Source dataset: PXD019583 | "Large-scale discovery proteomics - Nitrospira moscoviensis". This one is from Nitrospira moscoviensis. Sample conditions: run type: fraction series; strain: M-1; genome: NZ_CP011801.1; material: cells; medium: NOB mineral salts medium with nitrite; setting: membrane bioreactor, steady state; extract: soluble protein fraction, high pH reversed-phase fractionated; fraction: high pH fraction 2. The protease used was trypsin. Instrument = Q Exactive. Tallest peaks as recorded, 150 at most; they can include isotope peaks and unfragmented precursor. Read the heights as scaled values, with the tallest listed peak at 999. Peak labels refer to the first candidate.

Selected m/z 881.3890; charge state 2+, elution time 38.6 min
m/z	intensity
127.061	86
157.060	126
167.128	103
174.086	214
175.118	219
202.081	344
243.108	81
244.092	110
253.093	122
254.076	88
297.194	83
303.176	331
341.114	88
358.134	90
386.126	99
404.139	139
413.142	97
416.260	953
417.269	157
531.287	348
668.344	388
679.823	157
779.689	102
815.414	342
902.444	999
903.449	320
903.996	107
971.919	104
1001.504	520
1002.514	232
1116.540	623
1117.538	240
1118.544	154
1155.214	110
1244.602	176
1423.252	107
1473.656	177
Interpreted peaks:
902.444 → y8
416.260 → y4
1116.540 → y10
1001.504 → y9
668.344 → y6
531.287 → y5
202.081 → b2
815.414 → y7
303.176 → y3
903.449 → y8 M+1
1117.538 → y10 M+1
1002.514 → y9 M+1
175.118 → y1
174.086 → a2
1473.656 → y13
1244.602 → y11
679.823 → y12(2+)
1118.544 → y10 M+2
404.139 → b4
253.093 → int. HD
244.092 → int. QD
386.126 → b4-H2O
358.134 → int. DNQ
243.108 → int. NQ
Top hit: NSSDNQDVSFHDLGAR
How sure: 99%
Also possible: -
Formula: C71H108N24O29
Calculated mass: 1760.7714 Da
Share of listed intensity explained: 84%
Backbone bonds with an ion: 13 of 15
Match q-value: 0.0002
Protein match: Putative Lipoprotein, TraT related (NITMOv2_4833, A0A0K2GJT5)
Species: Nitrospira moscoviensis